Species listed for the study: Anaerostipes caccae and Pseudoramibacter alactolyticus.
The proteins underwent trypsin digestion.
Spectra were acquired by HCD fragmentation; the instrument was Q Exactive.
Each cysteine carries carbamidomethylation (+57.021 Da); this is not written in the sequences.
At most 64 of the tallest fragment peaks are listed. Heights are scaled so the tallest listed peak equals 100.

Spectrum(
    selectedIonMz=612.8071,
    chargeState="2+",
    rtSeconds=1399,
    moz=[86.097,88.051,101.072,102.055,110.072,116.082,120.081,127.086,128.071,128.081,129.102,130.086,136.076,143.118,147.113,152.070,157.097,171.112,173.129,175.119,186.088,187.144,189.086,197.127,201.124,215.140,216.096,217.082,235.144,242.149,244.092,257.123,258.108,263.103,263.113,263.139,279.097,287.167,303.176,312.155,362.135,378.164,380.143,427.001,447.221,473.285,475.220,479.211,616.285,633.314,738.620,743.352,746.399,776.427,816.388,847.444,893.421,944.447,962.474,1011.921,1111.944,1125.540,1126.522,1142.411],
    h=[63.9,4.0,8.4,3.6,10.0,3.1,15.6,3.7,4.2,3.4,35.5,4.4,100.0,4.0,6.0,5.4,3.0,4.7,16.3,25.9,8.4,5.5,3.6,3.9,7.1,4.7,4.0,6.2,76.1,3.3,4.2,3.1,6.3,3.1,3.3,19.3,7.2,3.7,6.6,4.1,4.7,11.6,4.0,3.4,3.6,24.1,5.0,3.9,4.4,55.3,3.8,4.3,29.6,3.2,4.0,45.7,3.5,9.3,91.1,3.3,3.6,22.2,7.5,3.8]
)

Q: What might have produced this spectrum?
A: VYDTLCGIQR [99%]

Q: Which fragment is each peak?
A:
- immonium L/I, 86.097
- immonium Q, 101.072
- immonium Y, 136.076
- internal GI-CO, 143.118
- internal GI, 171.112
- y1, 175.119
- internal TL-CO, 187.144
- internal DT-CO, 189.086
- internal TL-H2O, 197.127
- internal TL, 215.140
- internal DT, 217.082
- a2, 235.144
- internal IQ, 242.149
- b2, 263.139
- internal YD, 279.097
- y2, 303.176
- internal YDT-H2O, 362.135
- b3, 378.164
- internal YDT, 380.143
- y4, 473.285
- b4, 479.211
- y5-NH3, 616.285
- y5, 633.314
- y6, 746.399
- y7, 847.444
- y8, 962.474
- y9, 1125.540

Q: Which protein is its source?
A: branched-chain-amino-acid transaminase (ilvE, E6MI86, Pseudoramibacter alactolyticus), residues 331 to 340.

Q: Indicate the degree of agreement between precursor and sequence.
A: The theoretical value, m/z 612.8057, yields a relative error of +2.3 ppm.